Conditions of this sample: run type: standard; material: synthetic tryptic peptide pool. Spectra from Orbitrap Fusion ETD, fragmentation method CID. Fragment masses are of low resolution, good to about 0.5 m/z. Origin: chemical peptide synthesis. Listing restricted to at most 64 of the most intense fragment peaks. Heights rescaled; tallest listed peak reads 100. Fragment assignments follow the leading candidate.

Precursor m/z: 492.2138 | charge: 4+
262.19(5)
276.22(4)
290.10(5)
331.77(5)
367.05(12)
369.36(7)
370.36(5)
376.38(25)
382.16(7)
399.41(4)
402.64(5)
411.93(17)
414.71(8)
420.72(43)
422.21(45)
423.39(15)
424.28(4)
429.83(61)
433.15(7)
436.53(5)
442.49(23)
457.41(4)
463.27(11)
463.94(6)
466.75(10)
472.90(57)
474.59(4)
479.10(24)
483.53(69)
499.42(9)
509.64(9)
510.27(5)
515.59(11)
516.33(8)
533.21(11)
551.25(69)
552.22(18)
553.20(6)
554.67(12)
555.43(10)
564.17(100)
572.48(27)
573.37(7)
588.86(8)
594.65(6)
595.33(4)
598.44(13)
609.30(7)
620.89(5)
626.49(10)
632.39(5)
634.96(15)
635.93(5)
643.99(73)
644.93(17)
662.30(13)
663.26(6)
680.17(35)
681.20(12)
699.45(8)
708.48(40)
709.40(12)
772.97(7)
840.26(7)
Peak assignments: 262.19 y_2 | 376.38 b_10^3+ | 420.72 y_6^2+ | 422.21 y_3 | 429.83 b_11^3+ | 472.90 b_12^3+ | 499.42 b_9^2+ | 515.59 y_12^3+ or b_13^3+ | 533.21 y_4-H2O | 551.25 y_4 | 552.22 y_4 M+1 | 564.17 b_10^2+ | 609.30 b_6 | 634.96 b_11-H2O^2+ | 643.99 b_11^2+ | 662.30 y_5-H2O | 680.17 y_5 | 681.20 y_5 M+1 | 699.45 b_12-H2O^2+ | 708.48 b_12^2+ | 840.26 y_6
Candidate: ALHTADKPYEC[+57.0215]EEC[+57.0215]DK
ID confidence: 85%
Modifications: carbamidomethylation on C11 and carbamidomethylation on C14; Monoisotopic mass: 1964.8244 Da; Order not fixed by the main ion series: A1-D6, K7-Y9, D15-K16